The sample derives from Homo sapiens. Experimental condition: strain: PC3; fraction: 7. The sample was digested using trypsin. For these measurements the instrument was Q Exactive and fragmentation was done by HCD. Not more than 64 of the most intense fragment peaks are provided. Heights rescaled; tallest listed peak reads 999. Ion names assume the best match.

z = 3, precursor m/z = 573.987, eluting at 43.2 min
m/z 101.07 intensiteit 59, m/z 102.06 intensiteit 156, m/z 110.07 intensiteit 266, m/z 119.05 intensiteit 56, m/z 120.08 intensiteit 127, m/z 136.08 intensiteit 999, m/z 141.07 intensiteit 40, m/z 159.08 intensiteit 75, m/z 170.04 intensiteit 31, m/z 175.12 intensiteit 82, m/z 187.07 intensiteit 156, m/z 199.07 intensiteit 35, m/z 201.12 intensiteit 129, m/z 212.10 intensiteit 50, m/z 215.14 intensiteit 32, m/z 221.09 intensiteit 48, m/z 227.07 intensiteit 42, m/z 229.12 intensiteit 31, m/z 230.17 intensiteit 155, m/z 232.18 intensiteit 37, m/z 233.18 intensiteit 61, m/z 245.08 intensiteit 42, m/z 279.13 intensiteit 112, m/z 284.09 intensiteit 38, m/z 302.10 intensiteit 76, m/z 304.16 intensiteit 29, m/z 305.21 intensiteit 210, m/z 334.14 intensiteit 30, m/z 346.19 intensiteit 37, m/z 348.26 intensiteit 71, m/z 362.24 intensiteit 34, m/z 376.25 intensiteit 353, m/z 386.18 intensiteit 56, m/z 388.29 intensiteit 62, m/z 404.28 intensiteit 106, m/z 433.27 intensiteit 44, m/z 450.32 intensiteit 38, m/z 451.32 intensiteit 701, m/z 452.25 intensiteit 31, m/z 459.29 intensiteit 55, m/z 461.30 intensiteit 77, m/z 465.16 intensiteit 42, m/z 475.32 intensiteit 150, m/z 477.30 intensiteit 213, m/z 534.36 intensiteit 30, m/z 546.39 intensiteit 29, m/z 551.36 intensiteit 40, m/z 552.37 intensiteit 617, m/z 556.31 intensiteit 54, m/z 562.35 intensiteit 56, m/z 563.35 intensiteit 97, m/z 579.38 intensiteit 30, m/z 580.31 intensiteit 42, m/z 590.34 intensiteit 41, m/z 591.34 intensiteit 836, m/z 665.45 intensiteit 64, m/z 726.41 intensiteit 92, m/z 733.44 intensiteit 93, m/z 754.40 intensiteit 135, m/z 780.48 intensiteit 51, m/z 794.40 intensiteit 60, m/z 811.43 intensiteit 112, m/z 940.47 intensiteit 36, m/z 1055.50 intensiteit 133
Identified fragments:
- 451.32: y1
- 552.37: y2
- 665.45: y3
- 780.48: y4
- 376.25: b1
- 477.30: b2
- 591.34: b3
- 754.40: b4
- 811.43: b5
- 940.47: b6
- 1055.50: b7
- 534.36: y2-H2O
- 459.29: b2-H2O
- 794.40: b5-NH3
- 348.26: a1
- 563.35: a3
- 726.41: a4
- 159.08: internal-GE-CO
- 187.07: internal-GE
- 201.12: internal-DL-CO
- 215.14: internal-LT
- 221.09: internal-YG
- 227.07: internal-ED-H2O
- 229.12: internal-DL
- 245.08: internal-ED
- 284.09: internal-GED-H2O
- 302.10: internal-GED
- 465.16: internal-YGED
- 102.06: E immonium
- 136.08: Y immonium
- 305.21: cleaved tag
Best hit: (tmtpro)-ATNYGEDLTK(tmtpro) (confident, 99%)
Modified residues: a TMTpro tag on the N-terminus and a TMTpro tag on K10
Calculated monoisotopic mass: 1718.9336 Da
Share of listed intensity explained: 72%
Bond coverage: 9 of 9
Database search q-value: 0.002
Source protein: Reticulocalbin-1 (RCN1, Q15293)
Protein positions: 317-326